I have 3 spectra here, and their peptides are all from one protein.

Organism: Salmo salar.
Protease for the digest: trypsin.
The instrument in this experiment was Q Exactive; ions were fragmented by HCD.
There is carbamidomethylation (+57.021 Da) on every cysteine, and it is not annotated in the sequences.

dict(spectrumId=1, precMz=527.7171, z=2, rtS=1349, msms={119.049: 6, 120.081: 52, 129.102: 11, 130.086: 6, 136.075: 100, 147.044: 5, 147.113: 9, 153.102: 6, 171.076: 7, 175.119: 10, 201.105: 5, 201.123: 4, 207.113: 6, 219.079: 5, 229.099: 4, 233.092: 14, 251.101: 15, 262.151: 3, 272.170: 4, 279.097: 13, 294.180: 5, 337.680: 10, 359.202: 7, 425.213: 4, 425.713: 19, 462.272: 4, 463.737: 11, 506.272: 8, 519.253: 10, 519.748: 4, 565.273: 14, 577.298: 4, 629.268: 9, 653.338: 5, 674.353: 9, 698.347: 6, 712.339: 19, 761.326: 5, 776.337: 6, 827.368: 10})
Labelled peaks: 175.119 -> y1+ | 262.151 -> y2+ | 425.213 -> y3+ | 629.268 -> y5+ | 776.337 -> y6+ | 279.097 -> b2+ | 565.273 -> y5-CH4SO+ | 712.339 -> y6-CH4SO+ | 827.368 -> y7-CH4SO+ | 251.101 -> a2+ | 120.081 -> immonium F | 136.075 -> immonium Y
Assignment: YDFGM(ox)YSR [near certain]

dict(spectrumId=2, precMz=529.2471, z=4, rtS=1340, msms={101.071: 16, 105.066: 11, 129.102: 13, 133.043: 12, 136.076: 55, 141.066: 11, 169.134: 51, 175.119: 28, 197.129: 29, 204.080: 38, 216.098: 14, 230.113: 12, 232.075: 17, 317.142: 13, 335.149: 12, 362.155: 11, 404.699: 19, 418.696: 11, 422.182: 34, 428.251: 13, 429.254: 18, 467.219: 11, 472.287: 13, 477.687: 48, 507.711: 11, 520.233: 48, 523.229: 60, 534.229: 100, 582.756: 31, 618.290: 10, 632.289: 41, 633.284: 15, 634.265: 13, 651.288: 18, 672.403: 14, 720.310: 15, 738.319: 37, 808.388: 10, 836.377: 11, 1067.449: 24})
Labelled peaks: 175.119 -> y1+ | 335.149 -> y2+ | 422.182 -> y3+ | 523.229 -> y4+ | 651.288 -> y5+ | 738.319 -> y6+ | 232.075 -> b2+ | 477.687 -> b8++ | 1067.449 -> b9+ | 534.229 -> b9++ | 582.756 -> b10++ | 632.289 -> b11++ | 633.284 -> y5-H2O+ | 634.265 -> y5-NH3+ | 317.142 -> y5-H2O++ | 720.310 -> y6-H2O+ | 133.043 -> a1+ | 204.080 -> a2+ | 169.134 -> int(PV-CO) | 197.129 -> int(PV) | 216.098 -> int(SQ) | 230.113 -> int(QT) | 428.251 -> int(VLSQ) | 101.071 -> immonium Q
Assignment: CAPCRHDGIPVLSQTSCR [near certain]

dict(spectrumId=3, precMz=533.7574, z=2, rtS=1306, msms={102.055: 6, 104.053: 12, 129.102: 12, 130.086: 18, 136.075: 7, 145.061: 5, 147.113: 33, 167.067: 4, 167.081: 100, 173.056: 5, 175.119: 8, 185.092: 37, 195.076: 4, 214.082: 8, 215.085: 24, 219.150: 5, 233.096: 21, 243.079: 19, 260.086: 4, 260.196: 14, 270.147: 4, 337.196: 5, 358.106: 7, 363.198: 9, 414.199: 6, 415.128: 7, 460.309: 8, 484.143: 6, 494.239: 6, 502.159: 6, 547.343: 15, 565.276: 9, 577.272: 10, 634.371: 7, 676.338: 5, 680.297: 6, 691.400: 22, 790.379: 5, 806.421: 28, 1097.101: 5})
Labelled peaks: 147.113 -> y1+ | 260.196 -> y2+ | 460.309 -> y4+ | 547.343 -> y5+ | 634.371 -> y6+ | 691.400 -> y7+ | 806.421 -> y8+ | 129.102 -> y1-H2O+ | 130.086 -> y1-NH3+ | 337.196 -> y7-H2O++ | 243.079 -> b2-H2O+ | 358.106 -> b3-H2O+ | 415.128 -> b4-H2O+ | 502.159 -> b5-H2O+ | 102.055 -> a1+ | 233.096 -> a2+ | 145.061 -> int(GS) | 173.056 -> int(DG) | 260.086 -> int(DGS) | 104.053 -> immonium M
Assignment: EMDGSSSLIK [near certain]
Probable co-eluting peptide: YRQEVNMDAMSTR (3+, m/z 534.24): 175.119 -> y1+ | 363.198 -> y3+ | 494.239 -> y4+ | 565.276 -> y5+ | 577.272 -> b4+ | 676.338 -> b5+ | 680.297 -> y6+ | 790.379 -> b6+

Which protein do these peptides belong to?
Complement component C8 alpha chain (c8a, A0A1S3LZ65).

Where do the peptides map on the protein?
YDFGMYSR (352-359), EMDGSSSLIK (439-448), CAPCRHDGIPVLSQTSCR (531-548).

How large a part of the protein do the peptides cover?
That is 36 of 615 residues, so 6%.